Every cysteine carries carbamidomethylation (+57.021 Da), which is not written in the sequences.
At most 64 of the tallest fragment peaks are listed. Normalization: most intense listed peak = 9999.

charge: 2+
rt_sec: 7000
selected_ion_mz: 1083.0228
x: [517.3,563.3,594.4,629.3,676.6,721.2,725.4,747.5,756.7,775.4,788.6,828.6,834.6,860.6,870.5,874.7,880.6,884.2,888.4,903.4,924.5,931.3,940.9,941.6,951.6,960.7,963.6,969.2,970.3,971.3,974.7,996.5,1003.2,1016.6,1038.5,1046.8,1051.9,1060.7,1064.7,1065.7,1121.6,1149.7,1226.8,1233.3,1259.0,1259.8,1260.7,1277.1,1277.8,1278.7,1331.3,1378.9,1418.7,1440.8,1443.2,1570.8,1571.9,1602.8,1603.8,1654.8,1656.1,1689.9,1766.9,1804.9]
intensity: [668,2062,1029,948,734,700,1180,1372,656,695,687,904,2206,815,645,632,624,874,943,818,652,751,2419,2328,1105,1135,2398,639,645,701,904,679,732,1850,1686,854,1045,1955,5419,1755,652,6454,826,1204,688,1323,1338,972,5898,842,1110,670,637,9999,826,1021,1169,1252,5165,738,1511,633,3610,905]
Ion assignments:
* 563.3 = y5
* 676.6 = y6
* 747.5 = y7
* 834.6 = y8
* 963.6 = y9
* 1149.7 = y11
* 1277.8 = y12
* 1440.8 = y13
* 721.2 = y13^2
* 1603.8 = y14
* 1766.9 = y15
* 884.2 = y15^2
* 969.2 = y17^2
* 725.4 = b6
* 888.4 = b7
* 1016.6 = b8
* 1418.7 = b12
* 1602.8 = b14
* 1689.9 = b15
* 1804.9 = b16
* 1260.7 = y12-NH3
* 870.5 = b7-H2O
* 860.6 = a7
* 1278.7 = y12 M+1
Match: IN(+0.98)GIYYYQADESALSDITK - highly likely
Molecular formula: C97H145N21O35 | Share of listed intensity explained: 54% | Backbone bonds with an ion: 13 of 18 | Observed mass: 2164.031 Da | Order not shown by the fragments: I1-N2, G3-I4, A9-D10, I17-K19

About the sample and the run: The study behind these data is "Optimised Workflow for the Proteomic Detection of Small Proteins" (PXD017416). Material from Bacillus subtilis subsp. subtilis str. 168 was analysed. Conditions of this sample: strain: 168 trp+; material: cells; extract: trypsin digest; method: LTQ Orbitrap Elite, CID. Proteolysis: trypsin. Fragmentation was done with CID. Expect fragment mass errors of up to 0.5 m/z.